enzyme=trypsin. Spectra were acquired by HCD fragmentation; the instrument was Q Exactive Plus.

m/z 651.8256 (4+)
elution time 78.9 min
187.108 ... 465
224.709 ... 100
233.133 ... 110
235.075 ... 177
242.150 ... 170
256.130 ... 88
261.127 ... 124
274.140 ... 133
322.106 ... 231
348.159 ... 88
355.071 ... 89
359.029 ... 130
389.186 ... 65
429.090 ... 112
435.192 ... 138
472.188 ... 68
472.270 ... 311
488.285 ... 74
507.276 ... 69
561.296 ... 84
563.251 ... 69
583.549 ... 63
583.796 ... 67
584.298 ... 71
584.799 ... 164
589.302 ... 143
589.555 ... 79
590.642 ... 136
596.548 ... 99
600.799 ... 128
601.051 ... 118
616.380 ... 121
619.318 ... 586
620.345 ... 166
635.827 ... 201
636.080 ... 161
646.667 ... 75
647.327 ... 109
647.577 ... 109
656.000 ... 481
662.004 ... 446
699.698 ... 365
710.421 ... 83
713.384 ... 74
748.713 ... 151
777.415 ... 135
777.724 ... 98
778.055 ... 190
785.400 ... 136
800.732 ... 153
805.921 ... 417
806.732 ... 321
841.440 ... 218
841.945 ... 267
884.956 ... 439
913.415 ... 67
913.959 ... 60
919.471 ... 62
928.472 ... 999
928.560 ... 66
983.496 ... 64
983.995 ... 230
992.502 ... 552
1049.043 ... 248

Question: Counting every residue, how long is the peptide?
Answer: 26 residues in total.

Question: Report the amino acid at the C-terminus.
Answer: Arginine, written R.

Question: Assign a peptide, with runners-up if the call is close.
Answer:
- SVSSM[+15.9949]IQSSAGGARPNDAGAQKEIAR - secure, 99%

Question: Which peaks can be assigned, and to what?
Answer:
928.47  y19^2+
619.32  y19^3+
992.50  y20^2+
187.11  b2
662.00  y20^3+
884.96  y18^2+
805.92  y16^2+
699.70  y21^3+
806.73  y24^3+
472.27  y9^2+
841.95  y17^2+ 13C
1049.04  y21^2+
322.11  internal SSM[+15.9949]
984.00  y20-NH3^2+
841.44  y17^2+
635.83  precursor-CH4SO^4+
778.06  y23^3+ 13C
235.08  internal SM[+15.9949]
242.15  internal IQ
636.08  precursor-CH4SO^4+ 13C
748.71  y22^3+
435.19  internal SSM[+15.9949]I
777.42  y15^2+
274.14  b3
261.13  internal M[+15.9949]I
616.38  y5
233.13  internal M[+15.9949]I-CO
647.58  precursor-H2O^4+ 13C
647.33  precursor-H2O^4+
777.72  y23^3+
256.13  b3-H2O
348.16  internal SM[+15.9949]I
561.30  y17^3+
488.29  y4
713.38  y13^2+
389.19  internal M[+15.9949]IQ
983.50  y20-H2O^2+
919.47  y19-H2O^2+